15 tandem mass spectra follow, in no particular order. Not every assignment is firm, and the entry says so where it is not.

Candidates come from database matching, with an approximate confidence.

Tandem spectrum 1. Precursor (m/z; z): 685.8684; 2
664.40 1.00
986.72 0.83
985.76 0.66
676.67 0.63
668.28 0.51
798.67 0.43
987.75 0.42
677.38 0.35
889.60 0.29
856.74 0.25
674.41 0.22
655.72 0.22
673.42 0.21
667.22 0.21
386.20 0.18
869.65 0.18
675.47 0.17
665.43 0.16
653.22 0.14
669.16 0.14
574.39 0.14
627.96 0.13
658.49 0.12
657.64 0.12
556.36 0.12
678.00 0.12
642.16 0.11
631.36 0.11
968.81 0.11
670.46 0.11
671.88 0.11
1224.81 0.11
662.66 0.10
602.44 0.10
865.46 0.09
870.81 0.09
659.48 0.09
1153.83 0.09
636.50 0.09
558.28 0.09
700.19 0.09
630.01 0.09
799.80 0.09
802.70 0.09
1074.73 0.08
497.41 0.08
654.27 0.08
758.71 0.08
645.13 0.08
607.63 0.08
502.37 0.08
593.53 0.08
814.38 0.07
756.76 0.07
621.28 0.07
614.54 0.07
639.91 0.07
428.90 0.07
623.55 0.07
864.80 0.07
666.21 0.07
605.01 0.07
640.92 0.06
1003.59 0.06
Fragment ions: 386.20 y(4); 614.54 y(6) +VE; 756.76 y(8) +AA; 869.65 y(9) +L; 502.37 b(4); 856.74 b(8); 428.90 b(8)++; 985.76 b(9) +E; 1153.83 b(11) +PA; 1224.81 b(12) +A; 497.41 y(5)-H2O; 676.67 p-H2O++; 870.81 y(9) isotope
ID: TREDLAAVEPAAK, probability 0.50

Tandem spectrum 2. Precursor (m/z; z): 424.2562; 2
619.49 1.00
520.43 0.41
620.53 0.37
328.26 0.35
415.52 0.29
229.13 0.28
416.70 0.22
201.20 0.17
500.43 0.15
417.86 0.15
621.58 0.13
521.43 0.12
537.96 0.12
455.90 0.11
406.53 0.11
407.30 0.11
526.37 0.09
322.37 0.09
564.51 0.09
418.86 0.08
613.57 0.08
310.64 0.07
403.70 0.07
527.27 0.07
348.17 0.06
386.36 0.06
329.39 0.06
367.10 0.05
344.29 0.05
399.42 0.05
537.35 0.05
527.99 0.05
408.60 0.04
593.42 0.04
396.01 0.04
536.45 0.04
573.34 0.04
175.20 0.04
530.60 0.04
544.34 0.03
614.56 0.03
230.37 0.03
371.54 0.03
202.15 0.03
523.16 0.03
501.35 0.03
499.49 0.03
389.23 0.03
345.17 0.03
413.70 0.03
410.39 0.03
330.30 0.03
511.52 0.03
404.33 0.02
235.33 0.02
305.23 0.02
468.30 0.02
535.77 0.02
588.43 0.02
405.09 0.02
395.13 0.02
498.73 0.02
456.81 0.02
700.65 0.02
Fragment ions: 175.20 y(1) +R; 322.37 y(2) +F; 520.43 y(4) +VV; 619.49 y(5) +V; 229.13 b(2) +DI; 328.26 b(3) +V; 526.37 b(5) +VV; 305.23 y(2)-NH3; 404.33 y(3)-NH3; 201.20 a(2); 415.52 p-H2O++; 521.43 y(4) isotope; 620.53 y(5) isotope
ID: DIVVVFR, probability 0.65

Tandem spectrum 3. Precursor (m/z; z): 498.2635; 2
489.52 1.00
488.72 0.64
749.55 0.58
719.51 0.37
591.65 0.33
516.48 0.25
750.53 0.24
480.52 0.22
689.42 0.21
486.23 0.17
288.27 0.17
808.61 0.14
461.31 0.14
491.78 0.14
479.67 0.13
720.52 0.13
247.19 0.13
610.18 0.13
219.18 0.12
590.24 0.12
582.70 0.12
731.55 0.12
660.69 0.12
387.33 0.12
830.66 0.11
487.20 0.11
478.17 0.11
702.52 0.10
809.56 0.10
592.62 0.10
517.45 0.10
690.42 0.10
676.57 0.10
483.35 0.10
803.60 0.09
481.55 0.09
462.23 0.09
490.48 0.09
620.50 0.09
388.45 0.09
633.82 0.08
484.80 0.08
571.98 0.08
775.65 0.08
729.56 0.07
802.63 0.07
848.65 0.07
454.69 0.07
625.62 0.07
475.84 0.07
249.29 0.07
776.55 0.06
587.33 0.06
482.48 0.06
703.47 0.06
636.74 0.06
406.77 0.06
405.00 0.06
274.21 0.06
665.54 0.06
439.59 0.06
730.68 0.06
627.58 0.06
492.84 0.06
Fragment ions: no ion series assigned
ID: unassigned

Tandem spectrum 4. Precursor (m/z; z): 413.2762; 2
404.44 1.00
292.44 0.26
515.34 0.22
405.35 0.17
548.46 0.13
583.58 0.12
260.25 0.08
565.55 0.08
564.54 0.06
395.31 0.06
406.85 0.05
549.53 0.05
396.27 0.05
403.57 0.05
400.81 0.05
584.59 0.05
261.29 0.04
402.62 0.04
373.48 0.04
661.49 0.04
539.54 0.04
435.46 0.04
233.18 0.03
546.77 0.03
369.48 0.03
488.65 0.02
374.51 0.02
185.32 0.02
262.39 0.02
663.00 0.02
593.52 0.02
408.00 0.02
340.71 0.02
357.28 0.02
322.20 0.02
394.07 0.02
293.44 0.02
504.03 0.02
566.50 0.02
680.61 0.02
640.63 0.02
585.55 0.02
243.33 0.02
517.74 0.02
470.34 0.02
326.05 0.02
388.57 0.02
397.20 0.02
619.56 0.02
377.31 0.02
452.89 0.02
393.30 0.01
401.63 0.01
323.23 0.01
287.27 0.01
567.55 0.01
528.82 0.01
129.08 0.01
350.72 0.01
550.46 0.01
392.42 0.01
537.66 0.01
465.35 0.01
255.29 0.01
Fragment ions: no ion series assigned
ID: not identified

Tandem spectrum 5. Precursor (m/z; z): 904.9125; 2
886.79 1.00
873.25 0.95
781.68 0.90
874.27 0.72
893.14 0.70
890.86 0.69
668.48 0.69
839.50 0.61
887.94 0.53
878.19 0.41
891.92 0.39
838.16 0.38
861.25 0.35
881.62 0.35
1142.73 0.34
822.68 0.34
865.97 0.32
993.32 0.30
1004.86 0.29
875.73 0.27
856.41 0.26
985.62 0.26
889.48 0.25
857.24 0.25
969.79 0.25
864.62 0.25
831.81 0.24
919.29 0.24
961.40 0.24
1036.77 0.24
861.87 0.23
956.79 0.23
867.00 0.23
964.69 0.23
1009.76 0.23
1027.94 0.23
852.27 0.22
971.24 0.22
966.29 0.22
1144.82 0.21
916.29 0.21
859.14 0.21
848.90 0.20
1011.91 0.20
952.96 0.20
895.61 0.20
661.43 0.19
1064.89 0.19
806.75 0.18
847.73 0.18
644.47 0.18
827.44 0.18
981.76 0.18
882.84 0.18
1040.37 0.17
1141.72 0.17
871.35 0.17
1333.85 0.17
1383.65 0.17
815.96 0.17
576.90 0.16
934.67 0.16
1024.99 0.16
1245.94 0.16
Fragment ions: no ion series assigned
ID: no confident match

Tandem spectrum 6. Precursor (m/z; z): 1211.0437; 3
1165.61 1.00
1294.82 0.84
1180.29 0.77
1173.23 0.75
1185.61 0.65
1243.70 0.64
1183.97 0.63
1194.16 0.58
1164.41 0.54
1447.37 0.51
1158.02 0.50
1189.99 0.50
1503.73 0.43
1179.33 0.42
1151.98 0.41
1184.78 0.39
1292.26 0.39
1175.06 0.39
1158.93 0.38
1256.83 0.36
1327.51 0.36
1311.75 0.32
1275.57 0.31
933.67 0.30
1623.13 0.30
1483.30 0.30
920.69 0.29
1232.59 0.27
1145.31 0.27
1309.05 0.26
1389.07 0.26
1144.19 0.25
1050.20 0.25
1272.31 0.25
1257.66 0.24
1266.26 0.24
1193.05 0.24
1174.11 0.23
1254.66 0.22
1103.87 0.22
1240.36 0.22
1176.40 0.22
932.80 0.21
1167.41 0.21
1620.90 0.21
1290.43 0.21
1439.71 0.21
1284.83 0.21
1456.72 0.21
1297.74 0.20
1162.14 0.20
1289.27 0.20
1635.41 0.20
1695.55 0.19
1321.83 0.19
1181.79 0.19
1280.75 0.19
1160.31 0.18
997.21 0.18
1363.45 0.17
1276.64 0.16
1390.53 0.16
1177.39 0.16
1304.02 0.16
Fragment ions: no ion series assigned
ID: no reliable match

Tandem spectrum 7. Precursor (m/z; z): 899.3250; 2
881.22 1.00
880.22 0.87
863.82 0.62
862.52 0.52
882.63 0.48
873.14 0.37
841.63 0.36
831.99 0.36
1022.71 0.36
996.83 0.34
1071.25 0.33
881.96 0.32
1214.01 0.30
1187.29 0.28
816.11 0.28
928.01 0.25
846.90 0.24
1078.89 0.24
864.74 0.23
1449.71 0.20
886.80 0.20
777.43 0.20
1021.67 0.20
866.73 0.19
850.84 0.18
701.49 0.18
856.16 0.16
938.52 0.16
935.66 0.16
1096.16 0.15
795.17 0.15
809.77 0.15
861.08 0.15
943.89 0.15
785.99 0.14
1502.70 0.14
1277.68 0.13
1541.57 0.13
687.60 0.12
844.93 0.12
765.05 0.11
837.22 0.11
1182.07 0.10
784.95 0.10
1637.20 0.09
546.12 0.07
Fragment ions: no ion series assigned
ID: no confident match

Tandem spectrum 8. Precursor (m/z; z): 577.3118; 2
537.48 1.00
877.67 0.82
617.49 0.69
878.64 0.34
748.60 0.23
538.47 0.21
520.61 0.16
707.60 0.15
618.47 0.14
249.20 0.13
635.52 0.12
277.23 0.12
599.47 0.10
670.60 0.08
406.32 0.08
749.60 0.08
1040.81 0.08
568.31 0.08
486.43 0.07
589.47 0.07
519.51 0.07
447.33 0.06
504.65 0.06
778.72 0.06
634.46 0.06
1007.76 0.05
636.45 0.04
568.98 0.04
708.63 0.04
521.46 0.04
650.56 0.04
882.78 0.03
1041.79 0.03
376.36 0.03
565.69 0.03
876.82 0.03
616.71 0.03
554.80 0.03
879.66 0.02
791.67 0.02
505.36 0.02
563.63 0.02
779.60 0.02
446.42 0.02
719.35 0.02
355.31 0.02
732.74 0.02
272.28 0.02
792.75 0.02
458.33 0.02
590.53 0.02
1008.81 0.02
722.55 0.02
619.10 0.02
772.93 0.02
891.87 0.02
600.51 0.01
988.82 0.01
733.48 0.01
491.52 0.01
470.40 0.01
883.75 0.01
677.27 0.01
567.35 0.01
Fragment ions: 520.61 y(4); 635.52 y(5) +D; 748.60 y(6) +I; 877.67 y(7) +E; 1040.81 y(8) +Y; 277.23 b(2) +IY; 406.32 b(3) +E; 519.51 b(4) +I; 634.46 b(5) +D; 1007.76 b(8) +PYL; 249.20 a(2); 617.49 y(5)-H2O or b(5)-NH3; 521.46 y(4) isotope; 636.45 y(5) isotope; 749.60 y(6) isotope; 878.64 y(7) isotope; 1008.81 b(8) isotope; 1041.79 y(8) isotope
ID: IYEIDPYLK, probability 0.85
Monoisotopic mass: 1152.6067 Da; Share of listed intensity explained: 53%; Bonds covered: 6 of 8

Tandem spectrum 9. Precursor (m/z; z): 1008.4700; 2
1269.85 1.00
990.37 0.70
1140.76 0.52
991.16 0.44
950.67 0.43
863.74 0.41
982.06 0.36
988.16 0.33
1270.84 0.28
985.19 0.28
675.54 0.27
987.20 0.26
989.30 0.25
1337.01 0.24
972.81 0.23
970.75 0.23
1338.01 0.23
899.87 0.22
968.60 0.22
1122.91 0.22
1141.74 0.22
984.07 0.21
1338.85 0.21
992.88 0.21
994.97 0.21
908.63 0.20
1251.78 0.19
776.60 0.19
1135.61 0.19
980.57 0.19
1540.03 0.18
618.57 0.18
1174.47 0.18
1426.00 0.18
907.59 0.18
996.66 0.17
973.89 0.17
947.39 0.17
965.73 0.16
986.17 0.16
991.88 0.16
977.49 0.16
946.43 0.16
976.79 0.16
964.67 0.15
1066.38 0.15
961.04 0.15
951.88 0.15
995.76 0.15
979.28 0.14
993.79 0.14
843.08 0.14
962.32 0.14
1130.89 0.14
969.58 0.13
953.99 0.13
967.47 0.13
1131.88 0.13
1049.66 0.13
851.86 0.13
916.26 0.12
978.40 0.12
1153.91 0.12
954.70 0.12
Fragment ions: no ion series assigned
ID: none found

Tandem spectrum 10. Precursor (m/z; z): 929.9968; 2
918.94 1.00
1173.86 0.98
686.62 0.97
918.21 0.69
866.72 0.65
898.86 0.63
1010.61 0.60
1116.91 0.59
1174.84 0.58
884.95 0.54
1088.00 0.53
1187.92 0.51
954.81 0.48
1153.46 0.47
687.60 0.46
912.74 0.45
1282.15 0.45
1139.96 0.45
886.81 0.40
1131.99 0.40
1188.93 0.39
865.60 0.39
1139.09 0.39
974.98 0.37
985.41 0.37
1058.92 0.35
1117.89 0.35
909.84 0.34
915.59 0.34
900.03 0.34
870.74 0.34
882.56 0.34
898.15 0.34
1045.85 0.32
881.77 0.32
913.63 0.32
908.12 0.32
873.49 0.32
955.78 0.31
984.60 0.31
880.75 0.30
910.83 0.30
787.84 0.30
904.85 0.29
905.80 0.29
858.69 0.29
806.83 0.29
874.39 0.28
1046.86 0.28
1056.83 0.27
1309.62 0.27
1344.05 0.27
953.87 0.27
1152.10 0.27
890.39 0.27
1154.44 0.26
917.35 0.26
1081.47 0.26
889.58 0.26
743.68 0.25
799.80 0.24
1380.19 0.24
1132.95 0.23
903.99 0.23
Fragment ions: no ion series assigned
ID: no confident match

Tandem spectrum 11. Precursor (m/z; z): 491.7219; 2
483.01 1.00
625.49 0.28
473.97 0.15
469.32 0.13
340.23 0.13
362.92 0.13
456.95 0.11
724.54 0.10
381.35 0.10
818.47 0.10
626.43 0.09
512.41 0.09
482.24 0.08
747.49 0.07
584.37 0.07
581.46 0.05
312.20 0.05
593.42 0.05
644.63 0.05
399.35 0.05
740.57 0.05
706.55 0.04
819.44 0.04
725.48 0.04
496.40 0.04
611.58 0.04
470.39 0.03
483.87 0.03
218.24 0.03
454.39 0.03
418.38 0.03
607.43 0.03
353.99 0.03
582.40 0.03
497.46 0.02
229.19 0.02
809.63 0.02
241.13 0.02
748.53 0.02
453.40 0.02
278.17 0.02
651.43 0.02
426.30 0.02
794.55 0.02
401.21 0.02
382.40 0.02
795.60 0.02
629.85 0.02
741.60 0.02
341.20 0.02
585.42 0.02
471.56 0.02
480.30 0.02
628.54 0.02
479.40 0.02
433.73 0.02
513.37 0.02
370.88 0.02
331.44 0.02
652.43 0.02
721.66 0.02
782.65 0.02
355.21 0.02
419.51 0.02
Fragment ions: 218.24 y(2) +AK; 381.35 y(3) +Y; 496.40 y(4) +D; 625.49 y(5) +E; 724.54 y(6) +V; 362.92 y(6)++; 607.43 y(5)-H2O; 706.55 y(6)-H2O; 241.13 b(2)-H2O; 340.23 b(3)-H2O; 469.32 b(4)-H2O; 584.37 b(5)-H2O; 747.49 b(6)-H2O; 818.47 b(7)-H2O; 483.01 p-H2O++; 382.40 y(3) isotope; 470.39 b(4)-H2O isotope; 585.42 b(5)-H2O isotope; 626.43 y(5) isotope; 725.48 y(6) isotope; 748.53 b(6)-H2O isotope; 819.44 b(7)-H2O isotope
ID: EEVEDYAK, probability 0.90
Monoisotopic mass: 981.4291 Da; Share of listed intensity explained: 64%; Bonds covered: 5 of 7

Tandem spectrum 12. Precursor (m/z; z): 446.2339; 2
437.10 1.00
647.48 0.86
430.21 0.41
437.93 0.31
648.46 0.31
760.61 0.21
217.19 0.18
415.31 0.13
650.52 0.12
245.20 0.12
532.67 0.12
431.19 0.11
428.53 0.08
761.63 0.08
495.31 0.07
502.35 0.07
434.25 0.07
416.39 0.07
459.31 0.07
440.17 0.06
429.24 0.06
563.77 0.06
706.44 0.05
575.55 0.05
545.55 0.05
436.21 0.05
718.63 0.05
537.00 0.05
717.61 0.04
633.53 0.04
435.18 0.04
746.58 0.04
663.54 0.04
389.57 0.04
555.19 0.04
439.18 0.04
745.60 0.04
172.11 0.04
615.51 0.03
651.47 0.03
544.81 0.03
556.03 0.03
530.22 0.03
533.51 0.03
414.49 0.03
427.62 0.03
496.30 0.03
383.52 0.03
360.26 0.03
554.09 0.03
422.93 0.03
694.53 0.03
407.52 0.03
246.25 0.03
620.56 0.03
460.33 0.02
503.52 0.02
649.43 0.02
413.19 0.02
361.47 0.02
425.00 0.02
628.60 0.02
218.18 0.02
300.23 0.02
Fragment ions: 532.67 y(5); 647.48 y(6) +D; 760.61 y(7) +I; 245.20 b(2) +MI; 360.26 b(3) +D; 745.60 b(7); 217.19 a(2); 437.10 p-H2O++; 533.51 y(5) isotope; 648.46 y(6) isotope; 761.63 y(7) isotope
ID: MIDTNGIK, probability 0.80

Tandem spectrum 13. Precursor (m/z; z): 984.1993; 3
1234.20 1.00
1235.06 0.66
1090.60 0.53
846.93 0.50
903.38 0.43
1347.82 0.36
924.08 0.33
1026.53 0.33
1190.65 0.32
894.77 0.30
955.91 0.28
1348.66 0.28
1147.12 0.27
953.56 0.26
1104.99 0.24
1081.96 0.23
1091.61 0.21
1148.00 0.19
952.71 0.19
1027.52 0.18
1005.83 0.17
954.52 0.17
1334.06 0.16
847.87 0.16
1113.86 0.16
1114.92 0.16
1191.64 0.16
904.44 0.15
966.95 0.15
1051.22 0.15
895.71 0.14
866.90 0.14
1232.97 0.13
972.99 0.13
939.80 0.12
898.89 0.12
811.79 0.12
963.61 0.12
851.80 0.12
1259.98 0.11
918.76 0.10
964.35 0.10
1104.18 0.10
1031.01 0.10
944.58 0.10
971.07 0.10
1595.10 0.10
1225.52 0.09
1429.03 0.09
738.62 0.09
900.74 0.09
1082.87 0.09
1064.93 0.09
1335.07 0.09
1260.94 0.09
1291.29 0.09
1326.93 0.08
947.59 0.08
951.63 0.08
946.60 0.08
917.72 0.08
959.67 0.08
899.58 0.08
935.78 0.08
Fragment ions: 846.93 y(16)++; 903.38 y(17)++ +L; 952.71 y(18)++ +V; 1026.53 y(19)++ +F; 1190.65 y(22)++ +SLQ
ID: AWGGISSLQFVLPATWTAGIPHGLTLEK, probability 0.60

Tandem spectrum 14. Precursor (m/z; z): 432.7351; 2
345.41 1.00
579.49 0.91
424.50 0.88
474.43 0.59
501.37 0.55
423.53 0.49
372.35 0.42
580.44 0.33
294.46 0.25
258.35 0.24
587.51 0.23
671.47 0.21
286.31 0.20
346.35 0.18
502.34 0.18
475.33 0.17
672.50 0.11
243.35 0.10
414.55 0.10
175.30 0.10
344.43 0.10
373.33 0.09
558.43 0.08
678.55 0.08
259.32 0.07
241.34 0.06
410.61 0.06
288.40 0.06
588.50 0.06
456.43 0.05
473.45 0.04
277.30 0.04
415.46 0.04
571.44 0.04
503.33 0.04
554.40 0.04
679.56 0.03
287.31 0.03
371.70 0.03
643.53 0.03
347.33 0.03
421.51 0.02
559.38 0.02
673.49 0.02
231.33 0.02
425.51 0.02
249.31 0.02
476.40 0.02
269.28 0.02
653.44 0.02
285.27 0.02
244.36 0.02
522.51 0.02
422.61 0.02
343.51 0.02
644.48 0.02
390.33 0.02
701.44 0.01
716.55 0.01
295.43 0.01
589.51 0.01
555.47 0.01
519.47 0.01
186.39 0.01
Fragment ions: 294.46 y(2) +FK; 579.49 y(5) +GVE; 678.55 y(6) +V; 286.31 b(2) +WV; 571.44 b(5) +GVE; 277.30 y(2)-NH3; 258.35 a(2); 580.44 y(5) isotope; 679.56 y(6) isotope
ID: WVGVEFK, probability 0.60 / EFLEGLR at M+1, probability 0.20
The fragments do not clearly separate these candidates.

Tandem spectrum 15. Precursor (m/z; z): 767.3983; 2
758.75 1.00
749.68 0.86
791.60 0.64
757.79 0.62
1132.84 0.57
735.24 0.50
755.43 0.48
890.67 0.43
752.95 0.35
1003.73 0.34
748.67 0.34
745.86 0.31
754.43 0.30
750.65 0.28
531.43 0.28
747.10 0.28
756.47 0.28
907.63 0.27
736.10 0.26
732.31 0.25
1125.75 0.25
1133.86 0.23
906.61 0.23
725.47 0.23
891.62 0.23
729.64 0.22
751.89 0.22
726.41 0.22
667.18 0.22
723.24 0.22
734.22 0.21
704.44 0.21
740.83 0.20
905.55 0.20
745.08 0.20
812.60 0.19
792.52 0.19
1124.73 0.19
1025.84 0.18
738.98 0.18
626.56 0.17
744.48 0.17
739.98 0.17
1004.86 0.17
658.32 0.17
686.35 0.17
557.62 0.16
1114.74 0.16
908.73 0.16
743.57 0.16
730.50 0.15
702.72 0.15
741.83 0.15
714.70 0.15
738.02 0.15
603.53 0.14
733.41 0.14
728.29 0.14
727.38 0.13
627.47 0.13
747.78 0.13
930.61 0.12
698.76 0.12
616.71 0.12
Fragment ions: no ion series assigned
ID: no reliable match

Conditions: Species sampled: Selaginella moellendorffii. Digestion was done with trypsin. The data come from Orbitrap Fusion Lumos. Expect fragment mass errors of up to 0.5 m/z.